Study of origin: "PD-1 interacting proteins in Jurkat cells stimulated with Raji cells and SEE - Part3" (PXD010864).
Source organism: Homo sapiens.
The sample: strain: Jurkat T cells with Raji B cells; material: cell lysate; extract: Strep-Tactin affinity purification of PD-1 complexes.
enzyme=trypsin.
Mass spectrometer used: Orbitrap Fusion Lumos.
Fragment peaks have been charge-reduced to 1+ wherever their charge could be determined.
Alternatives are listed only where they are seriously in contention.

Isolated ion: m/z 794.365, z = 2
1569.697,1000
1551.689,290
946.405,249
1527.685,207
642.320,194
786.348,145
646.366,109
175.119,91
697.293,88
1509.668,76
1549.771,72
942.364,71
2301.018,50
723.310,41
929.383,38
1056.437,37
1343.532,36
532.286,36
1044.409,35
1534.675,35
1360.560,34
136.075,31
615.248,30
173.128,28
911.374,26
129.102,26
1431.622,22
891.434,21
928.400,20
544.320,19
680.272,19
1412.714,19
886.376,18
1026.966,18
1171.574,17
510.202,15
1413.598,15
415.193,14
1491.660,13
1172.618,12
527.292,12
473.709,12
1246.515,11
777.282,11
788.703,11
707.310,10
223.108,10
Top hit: KVNNADDFPNLFR and a calcium ion in place of two protons (+37.947 Da), position not fixed by the fragments - strong
From protein: Acetyl-CoA carboxylase 1 (ACACA, Q13085)
What each peak is:
ion	m/z
y1	175.119
y7++	473.709
b5	527.292
y4-NH3	532.286
y10-NH3++	615.248
b6	642.320
y5	646.366
b12++	707.310
b7-H2O	777.282
y7-H2O	928.400
y7-NH3	929.383
b8	942.364
y7	946.405
y8-NH3	1044.409
y10	1246.515
y11-NH3	1343.532
y11	1360.560
b12	1413.598